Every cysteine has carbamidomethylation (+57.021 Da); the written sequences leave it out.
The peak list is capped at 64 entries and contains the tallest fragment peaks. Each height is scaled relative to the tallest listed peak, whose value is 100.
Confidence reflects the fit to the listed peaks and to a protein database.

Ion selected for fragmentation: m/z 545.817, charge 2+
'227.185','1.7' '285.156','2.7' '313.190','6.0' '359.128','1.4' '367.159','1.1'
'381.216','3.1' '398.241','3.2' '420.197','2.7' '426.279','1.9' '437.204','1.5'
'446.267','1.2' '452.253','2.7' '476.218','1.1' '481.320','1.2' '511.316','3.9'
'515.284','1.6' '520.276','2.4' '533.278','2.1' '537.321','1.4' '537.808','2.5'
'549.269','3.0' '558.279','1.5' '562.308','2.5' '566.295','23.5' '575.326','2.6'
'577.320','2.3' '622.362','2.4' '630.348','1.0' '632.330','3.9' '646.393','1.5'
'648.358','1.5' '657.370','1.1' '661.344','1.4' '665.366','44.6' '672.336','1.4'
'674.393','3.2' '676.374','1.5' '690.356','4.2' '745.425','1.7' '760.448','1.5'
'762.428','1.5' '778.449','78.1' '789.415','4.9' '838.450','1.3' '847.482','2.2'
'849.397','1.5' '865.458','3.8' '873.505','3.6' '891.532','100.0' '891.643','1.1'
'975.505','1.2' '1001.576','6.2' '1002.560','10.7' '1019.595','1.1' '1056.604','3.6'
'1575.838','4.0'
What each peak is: 381.216 y_3 +YAK, 452.253 y_4 +A, 566.295 y_5 +N, 665.366 y_6 +V, 778.449 y_7 +L, 891.532 y_8 +L, 446.267 y_8++, 1019.595 y_9 +Q, 313.190 b_3 +AQL, 426.279 b_4 +L, 549.269 y_5-NH3, 1002.560 y_9-NH3, 622.362 b_6-NH3, 285.156 internal-VNA, 398.241 internal-LVNA
Match: AQLLVNAYAK
Reliability: high
Lower-ranked matches: none found
Formula: C50H83N13O14; Monoisotopic mass: 1089.6182 Da; Intensity explained: 75%; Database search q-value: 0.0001; Neutral mass: 1089.619 Da

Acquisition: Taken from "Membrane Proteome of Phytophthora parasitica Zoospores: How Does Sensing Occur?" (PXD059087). Organism of origin: Phytophthora nicotianae. Sample conditions: material: zoospore flagella membrane fraction; time: zoospore stage; medium: V8 liquid medium, then 2% water agar for 7 days, zoospores released in water; extract: membrane-enriched (Mem-PER), SDS-PAGE gel band in-gel tryptic digest. Proteins were digested with trypsin. What were the spectra measured on? timsTOF Pro.